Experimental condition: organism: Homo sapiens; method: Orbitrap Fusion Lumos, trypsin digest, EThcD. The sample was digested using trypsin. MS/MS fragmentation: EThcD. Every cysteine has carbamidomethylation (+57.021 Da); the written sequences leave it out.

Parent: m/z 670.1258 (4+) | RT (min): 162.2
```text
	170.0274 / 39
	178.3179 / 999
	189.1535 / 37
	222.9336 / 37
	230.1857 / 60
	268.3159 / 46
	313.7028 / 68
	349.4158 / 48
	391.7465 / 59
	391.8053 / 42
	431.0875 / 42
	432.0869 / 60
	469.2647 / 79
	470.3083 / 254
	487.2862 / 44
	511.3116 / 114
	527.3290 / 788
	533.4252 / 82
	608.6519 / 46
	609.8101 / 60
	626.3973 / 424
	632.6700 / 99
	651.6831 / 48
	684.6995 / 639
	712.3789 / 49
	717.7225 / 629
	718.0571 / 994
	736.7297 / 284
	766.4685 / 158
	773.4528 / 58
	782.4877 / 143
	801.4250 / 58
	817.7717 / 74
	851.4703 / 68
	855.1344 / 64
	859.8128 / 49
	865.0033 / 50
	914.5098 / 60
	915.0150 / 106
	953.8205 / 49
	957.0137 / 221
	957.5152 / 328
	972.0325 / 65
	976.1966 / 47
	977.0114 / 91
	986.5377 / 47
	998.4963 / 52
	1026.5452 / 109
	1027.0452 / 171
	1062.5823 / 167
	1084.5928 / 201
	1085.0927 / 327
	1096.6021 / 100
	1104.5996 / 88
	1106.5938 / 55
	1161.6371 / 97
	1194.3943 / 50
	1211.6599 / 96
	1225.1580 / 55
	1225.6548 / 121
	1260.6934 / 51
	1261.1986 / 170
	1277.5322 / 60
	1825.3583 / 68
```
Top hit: VLEQHINDAIHALEALQGVVGPVVR (90%)
PTMs: none; Elemental formula: C119H197N35O35; Monoisotopic mass: 2676.4711 Da; Explained intensity: 71%; Residues whose order the peaks leave open: V1-L2, E3-Q4, H5-N7, A9-Q17
Fragment annotation:
- b20³⁺ isotope, 718.0571
- y5, 527.3290
- b19³⁺, 684.6995
- b20³⁺, 717.7225
- y6, 626.3973
- c17²⁺ isotope, 957.5152
- c20²⁺ isotope, 1085.0927
- b21³⁺, 736.7297
- y4, 470.3083
- c17²⁺, 957.0137
- c20²⁺, 1084.5928
- b19²⁺ isotope, 1027.0452
- z8, 766.4685
- y8, 782.4877
- z23²⁺ isotope, 1225.6548
- z5, 511.3116
- b19²⁺, 1026.5452
- z18²⁺ isotope, 915.0150
- z21²⁺, 1096.6021
- b17³⁺, 632.6700
- c22²⁺, 1161.6371
- b18²⁺, 977.0114
- b21²⁺, 1104.5996
- y6²⁺, 313.7028
- c7, 851.4703
- c2, 230.1857
- z18²⁺, 914.5098
- y8²⁺, 391.7465
- z23²⁺, 1225.1580
- c24²⁺, 1260.6934
- y17²⁺, 865.0033
- b18³⁺, 651.6831
- c4, 487.2862